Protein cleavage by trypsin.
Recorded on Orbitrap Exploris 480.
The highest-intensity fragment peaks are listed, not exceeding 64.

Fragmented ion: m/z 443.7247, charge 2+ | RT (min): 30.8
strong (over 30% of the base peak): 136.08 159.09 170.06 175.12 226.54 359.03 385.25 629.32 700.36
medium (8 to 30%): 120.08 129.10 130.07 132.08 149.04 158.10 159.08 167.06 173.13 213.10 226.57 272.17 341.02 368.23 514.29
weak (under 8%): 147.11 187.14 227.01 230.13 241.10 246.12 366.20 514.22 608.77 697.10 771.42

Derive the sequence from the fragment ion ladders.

Taking the precursor at m/z 443.7247 with its charge of 2+, we get a neutral mass of 885.435 Da.

y series, C-terminal end first, starting from the mass of water plus a proton (19.018):
y1 175.12: +156.10 = R
y3 385.25: +210.13 = a gap (could be L/I + P, in either order)
y4 514.29: +129.04 = E
y5 629.32: +115.03 = D
y6 700.36: +71.04 = A
From the last y ion up to MH+: 186.08 = W

Combined: WADE<gap 210.13>R. These steps give only the mass of each gap.

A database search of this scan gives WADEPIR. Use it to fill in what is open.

210.13 = PI (calculated 210.137)
Whole peptide: calculated 885.434 Da, measured 885.435.

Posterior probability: 98%
Peak annotations: 175.12: y1, 385.25: y3, 514.29: y4, 629.32: y5, 700.36: y6, 158.10: y1-NH3, 368.23: y3-NH3, 230.13: a2, 159.09: imm(W)